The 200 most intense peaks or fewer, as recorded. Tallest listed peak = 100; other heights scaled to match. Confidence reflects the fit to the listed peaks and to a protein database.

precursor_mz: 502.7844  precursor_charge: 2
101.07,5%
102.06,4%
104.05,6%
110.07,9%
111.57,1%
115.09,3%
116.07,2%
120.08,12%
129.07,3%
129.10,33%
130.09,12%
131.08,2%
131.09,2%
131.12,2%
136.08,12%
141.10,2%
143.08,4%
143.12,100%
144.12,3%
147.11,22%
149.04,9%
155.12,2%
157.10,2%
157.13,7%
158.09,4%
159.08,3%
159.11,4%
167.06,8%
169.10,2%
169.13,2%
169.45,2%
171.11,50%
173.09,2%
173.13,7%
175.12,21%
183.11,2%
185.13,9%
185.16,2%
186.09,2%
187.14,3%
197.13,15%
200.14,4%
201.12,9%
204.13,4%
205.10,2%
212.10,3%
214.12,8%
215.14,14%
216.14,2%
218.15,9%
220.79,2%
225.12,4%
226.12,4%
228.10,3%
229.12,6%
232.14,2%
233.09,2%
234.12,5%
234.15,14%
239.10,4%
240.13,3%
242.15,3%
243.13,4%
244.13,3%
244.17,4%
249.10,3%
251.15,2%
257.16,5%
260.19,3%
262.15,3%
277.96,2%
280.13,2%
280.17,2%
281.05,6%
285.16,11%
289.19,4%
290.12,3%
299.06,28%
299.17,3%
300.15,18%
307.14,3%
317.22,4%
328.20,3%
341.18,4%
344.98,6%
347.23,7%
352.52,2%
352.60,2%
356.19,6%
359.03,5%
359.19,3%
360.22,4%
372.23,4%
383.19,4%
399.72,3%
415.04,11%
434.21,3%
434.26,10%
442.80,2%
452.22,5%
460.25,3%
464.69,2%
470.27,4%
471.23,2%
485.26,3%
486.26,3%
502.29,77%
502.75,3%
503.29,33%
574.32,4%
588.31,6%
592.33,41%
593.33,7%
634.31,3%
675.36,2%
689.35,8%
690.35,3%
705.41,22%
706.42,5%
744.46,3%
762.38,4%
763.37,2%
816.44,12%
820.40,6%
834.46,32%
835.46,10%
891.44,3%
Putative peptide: AVEIGTSLSK (99%)
Molecular formula: C43H77N11O16
Calculated monoisotopic mass: 1003.5550 Da
Precursor error: -0.7 ppm
Intensity explained: 46%
Cleavages seen: 7 of 9
Residues the ladder does not order: A1-V2, G5-T6
Assigned peaks: 143.12: a2, 171.11: b2, 592.33: y6, 129.10: y1-H2O, 834.46: y8, 705.41: y7, 147.11: y1, 300.15: b3, 215.14: int. EI-CO, 234.15: y2, 130.09: y1-NH3, 816.44: y8-H2O, 434.26: y4, 835.46: y8+i, 201.12: int. SL, 173.13: int. SL-CO, 593.33: y6+i, 347.23: y3, 229.12: int. VE, 706.42: y7+i, 102.06: imm. E, 225.12: int. EI-H2O, 243.13: int. EI, 574.32: y6-H2O, 144.12: a2+i, 159.08: int. GT, 359.19: int. IGTS, 131.08: int. GT-CO, 131.09: y1-NH3+i, 216.14: y2-H2O, 183.11: int. SL-H2O

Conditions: Organism(s): Mus musculus. Sample conditions: strain: E14 mouse embryonic stem cells; material: cell lysate; genotype: stable expression of human PADI4; extract: cyclic peptide pull-down. Enzyme: trypsin. The mass spectrometer used was Q Exactive, with HCD as the fragmentation method.